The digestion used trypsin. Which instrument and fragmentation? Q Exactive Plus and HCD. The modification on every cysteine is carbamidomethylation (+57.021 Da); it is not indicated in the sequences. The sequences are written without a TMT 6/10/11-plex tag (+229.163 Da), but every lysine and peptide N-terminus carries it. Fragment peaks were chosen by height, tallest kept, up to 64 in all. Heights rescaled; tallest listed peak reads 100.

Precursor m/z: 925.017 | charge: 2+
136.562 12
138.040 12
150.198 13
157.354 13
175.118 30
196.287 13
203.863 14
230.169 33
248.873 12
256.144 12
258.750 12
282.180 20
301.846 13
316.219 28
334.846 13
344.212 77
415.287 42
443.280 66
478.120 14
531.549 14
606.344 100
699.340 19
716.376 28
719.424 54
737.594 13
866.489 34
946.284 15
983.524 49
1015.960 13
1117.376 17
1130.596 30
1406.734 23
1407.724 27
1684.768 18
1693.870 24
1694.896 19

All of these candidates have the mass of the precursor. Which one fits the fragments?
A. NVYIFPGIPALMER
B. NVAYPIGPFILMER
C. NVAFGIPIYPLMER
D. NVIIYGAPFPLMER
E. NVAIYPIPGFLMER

It is A, NVYIFPGIPALMER.

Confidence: secure
Matched peaks:
175.118: y1+
716.376: y6+
983.524: y9+
1130.596: y10+
1406.734: y12+
344.212: b1+
443.280: b2+
606.344: b3+
719.424: b4+
866.489: b5+
699.340: y6-NH3+
316.219: a1+
415.287: a2+
282.180: internal IPA
230.169: tag ion